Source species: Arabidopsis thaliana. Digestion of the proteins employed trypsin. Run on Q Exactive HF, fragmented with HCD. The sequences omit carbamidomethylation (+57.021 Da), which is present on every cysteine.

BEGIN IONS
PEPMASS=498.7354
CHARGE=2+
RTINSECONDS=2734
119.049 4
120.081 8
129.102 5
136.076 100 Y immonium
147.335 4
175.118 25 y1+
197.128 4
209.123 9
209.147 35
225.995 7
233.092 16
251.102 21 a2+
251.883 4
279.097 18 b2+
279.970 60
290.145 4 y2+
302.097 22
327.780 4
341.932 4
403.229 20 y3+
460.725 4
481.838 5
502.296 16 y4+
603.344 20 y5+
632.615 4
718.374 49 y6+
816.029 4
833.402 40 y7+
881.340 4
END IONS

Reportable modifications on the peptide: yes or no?
Negative.

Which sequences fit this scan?
YDDTVLDR
Posterior probability: 99%

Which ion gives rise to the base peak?
m/z 136.076 is labelled Y immonium, which refers to the immonium ion of tyrosine.

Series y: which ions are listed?
y1, y2, y3, y4, y5, y6 and y7.

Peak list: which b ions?
b2.

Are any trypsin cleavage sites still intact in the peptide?
The peptide contains none.